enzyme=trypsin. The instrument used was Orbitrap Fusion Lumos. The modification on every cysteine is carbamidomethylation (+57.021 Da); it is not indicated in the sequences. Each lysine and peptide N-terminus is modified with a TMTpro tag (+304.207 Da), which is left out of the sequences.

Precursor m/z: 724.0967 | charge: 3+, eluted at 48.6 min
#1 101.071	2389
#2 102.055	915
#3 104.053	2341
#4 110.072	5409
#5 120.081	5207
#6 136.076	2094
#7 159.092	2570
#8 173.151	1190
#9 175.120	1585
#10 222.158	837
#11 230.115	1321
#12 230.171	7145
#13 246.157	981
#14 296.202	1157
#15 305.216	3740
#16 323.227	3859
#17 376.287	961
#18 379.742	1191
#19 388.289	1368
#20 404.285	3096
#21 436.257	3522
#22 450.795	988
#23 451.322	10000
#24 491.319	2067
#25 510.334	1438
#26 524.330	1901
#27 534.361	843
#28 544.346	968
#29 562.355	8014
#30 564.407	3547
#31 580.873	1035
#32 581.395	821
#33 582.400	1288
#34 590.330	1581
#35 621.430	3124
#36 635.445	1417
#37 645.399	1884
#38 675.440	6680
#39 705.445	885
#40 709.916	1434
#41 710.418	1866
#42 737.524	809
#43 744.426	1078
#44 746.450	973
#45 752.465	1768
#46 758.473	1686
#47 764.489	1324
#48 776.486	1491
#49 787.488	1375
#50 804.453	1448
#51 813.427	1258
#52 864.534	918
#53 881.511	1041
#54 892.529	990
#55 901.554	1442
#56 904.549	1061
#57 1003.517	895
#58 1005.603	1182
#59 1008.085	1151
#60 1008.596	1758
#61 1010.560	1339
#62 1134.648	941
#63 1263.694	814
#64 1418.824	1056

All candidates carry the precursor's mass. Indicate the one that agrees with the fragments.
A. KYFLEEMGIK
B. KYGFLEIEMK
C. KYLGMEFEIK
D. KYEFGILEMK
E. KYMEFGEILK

A fits best. Matched b and y ion counts: 13 for A, 3 for B, 4 for C, 3 for D and 4 for E.

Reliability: 99%
What each peak is:
451.322  y1
120.081  imm F
305.216  intact tag
564.407  y2
621.430  y3
104.053  imm M
136.076  imm Y
524.330  b3^2
645.399  b5^2
710.418  b6^2 isotope
752.465  y4
709.916  b6^2
1010.560  y6
1418.824  b6
881.511  y5
580.873  b4^2
450.795  b2^2
102.055  imm E
737.524  b1